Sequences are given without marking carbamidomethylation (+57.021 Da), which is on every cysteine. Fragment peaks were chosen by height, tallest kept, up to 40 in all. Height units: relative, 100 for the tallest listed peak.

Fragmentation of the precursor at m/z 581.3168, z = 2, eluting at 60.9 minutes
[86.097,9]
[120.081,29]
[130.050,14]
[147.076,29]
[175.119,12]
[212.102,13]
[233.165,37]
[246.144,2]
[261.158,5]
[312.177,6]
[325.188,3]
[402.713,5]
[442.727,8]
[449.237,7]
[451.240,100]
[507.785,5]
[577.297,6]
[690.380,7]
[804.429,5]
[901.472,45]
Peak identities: 175.119 (y1); 312.177 (y2); 449.237 (y3); 577.297 (y4); 690.380 (y5); 804.429 (y6); 402.713 (y6++); 901.472 (y7); 451.240 (y7++); 507.785 (y8++); 261.158 (b2); 442.727 (y7-NH3++); 233.165 (a2); 212.102 (int PN); 325.188 (int LPN); 86.097 (imm(L/I)); 120.081 (imm(F))
Ranked matches:
1. FLPNLQHHR - confident
Monoisotopic mass: 1160.6203 Da
Backbone bonds with an ion: 8 of 8
Protein's organism: Pseudomonas putida
Residues whose order the peaks leave open: none

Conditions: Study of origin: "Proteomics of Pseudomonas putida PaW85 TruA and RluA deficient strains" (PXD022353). The sample material stems from Pseudomonas putida KT2440. Sample conditions: strain: PaW85 (KT2440 isogenic); material: whole cells; genotype: wild type; medium: M9 glucose + casamino acids; time: mid-log phase. Protein cleavage by trypsin. Run on LTQ Orbitrap XL.